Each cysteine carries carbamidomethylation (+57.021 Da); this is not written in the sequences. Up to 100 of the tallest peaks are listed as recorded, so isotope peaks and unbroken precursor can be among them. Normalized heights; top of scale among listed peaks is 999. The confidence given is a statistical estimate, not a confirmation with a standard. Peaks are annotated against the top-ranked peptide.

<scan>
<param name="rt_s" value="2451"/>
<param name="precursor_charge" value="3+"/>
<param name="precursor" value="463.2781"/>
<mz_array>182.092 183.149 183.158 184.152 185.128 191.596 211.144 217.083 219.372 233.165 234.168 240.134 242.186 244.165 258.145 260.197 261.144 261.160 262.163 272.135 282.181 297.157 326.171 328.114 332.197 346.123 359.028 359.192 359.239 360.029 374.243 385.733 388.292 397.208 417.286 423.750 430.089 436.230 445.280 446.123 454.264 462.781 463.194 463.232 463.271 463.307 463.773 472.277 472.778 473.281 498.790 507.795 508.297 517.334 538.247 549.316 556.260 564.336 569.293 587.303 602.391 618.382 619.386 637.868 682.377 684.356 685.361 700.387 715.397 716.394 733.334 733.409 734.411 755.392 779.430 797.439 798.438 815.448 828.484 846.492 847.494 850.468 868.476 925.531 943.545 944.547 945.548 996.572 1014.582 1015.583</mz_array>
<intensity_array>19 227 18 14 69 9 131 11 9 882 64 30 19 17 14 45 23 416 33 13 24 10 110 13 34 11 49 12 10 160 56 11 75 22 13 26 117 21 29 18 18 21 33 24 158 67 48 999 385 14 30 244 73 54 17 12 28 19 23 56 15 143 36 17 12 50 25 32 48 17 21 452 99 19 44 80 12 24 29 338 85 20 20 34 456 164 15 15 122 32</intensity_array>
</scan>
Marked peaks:
260.197: y2
388.292: y3
517.334: y4
618.382: y5
733.409: y6
846.492: y7
423.750: y7 2+
943.545: y8
472.277: y8 2+
1014.582: y9
507.795: y9 2+
564.336: y10 2+
637.868: y11 2+
261.160: b2
374.243: b3
445.280: b4
242.186: y2-H2O
715.397: y6-H2O
828.484: y7-H2O
925.531: y8-H2O
996.572: y9-H2O
498.790: y9-H2O 2+
233.165: a2
417.286: a4
183.149: internal PL-CO
185.128: internal LA
211.144: internal PL
217.083: internal DT
240.134: internal EK-H2O
258.145: internal EK
282.181: internal LAP
326.171: internal PLD
328.114: internal DTE-H2O
332.197: internal FLA
346.123: internal DTE
359.192: internal TEK
397.208: internal APLD
556.260: internal PLDTE
684.356: internal PLDTEK
184.152: internal PL-CO iso1
234.168: a2 iso1
262.163: b2 iso1
472.778: y8 2+ iso1
473.281: y8 2+ iso2
508.297: y9 2+ iso1
619.386: y5 iso1
685.361: internal PLDTEK iso1
716.394: y6-H2O iso1
734.411: y6 iso1
847.494: y7 iso1
944.547: y8 iso1
945.548: y8 iso2
1015.583: y9 iso1
Best match: LFLAPLDTEKLK
Match confidence: 0.99
Other possibilities: -
Elemental formula: C66H110N14O18
Mass error: +0.2 ppm
Cleavages seen: 10 of 11
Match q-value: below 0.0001
Protein match: Methyltransferase-like protein (CTHT_0072220, G0SFV0)
Location: 105-116
Species: Chaetomium thermophilum
Observed mass: 1386.812 Da
Order not fixed by the main ion series: L11-K12

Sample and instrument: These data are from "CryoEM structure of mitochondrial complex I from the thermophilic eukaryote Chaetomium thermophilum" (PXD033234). This one is from Thermochaetoides thermophila. Sample details: material: purified mitochondrial complex I. Protein cleavage by trypsin. The measurements used Orbitrap Fusion Lumos as the mass spectrometer and HCD for fragmentation.